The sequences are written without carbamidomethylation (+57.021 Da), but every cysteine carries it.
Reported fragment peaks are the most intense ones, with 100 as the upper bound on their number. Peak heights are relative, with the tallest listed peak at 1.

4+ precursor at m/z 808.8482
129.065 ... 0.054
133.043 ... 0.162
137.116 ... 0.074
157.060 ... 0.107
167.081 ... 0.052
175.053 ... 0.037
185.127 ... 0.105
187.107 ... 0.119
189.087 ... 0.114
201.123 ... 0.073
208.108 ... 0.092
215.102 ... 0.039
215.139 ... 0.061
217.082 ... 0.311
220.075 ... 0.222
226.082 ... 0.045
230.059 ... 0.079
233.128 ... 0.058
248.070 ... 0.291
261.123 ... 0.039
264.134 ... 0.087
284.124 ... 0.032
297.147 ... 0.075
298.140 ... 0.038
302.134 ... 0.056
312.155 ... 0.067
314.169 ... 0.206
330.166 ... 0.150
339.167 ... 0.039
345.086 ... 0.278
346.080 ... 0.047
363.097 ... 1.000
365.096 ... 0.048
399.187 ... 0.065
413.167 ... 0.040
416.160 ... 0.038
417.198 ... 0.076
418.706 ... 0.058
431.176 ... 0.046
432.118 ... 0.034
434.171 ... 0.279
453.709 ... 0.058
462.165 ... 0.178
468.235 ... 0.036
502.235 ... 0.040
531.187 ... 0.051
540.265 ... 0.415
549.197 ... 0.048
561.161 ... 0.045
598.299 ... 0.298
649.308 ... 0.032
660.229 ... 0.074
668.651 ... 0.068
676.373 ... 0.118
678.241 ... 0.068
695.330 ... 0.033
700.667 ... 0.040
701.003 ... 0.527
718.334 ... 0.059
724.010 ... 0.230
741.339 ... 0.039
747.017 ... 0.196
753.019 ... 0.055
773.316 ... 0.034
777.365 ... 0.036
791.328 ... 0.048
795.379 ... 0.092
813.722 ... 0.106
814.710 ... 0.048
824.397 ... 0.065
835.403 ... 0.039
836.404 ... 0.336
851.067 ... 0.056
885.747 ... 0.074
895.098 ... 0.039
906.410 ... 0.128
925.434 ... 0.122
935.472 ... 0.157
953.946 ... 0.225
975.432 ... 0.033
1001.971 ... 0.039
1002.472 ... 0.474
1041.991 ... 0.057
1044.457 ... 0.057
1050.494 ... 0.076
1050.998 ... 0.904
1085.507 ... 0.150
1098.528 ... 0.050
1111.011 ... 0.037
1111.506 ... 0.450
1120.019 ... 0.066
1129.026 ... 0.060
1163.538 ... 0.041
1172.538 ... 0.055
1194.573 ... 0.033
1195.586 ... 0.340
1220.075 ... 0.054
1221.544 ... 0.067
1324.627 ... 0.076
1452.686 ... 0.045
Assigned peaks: y1 185.127, y2 314.169, y4 540.265, y5 676.373, y6 836.404, y6²⁺ 418.706, y7 935.472, y7²⁺ 468.235, y8 1098.528, y9 1195.586, y9²⁺ 598.299, y10 1324.627, y11 1452.686, y12²⁺ 795.379, y14²⁺ 925.434, y15²⁺ 953.946, y16²⁺ 1002.472, y16³⁺ 668.651, y17²⁺ 1050.998, y17³⁺ 701.003, b2 248.070, b3 363.097, b4 462.165, b5 549.197, b6 678.241, b7 791.328, y2-NH3 297.147, y11-NH3²⁺ 718.334, y17-H2O²⁺ 1041.991, y18-H3PO4²⁺ 1085.507, y19-H3PO4²⁺ 1129.026, y20-H3PO4²⁺ 1172.538, b2-H2O 230.059, b3-H2O 345.086, b5-H2O 531.187, b6-H2O 660.229, b7-H2O 773.316, a1 133.043, a2 220.075, a4 434.171, VS internal 187.107, SE-CO internal 189.087, LS internal 201.123, DV internal 215.102, SE internal 217.082, PY-CO internal 233.128, PY internal 261.123, SDV-H2O internal 284.124, SDV internal 302.134, SEL-H2O internal 312.155, SEL internal 330.166, SELS internal 417.198, DVSE internal 431.176, PPGPYH internal 649.308
Peptide matches:
#1 CSDVSELSSS(ph)PPGPYHQEPYVCK(+8)PEER(+10): highly likely, 95%
Molecular formula: C121[13C]12H201N30[15N]6O51PS2; Monoisotopic mass: 3231.3645 Da; Error: -0.3 ppm; Source protein: 5'-AMP-activated protein kinase subunit beta-1 (PRKAB1, Q9Y478); Taxon: Homo sapiens

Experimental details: Sample species: Homo sapiens. Source instrument: Orbitrap Fusion.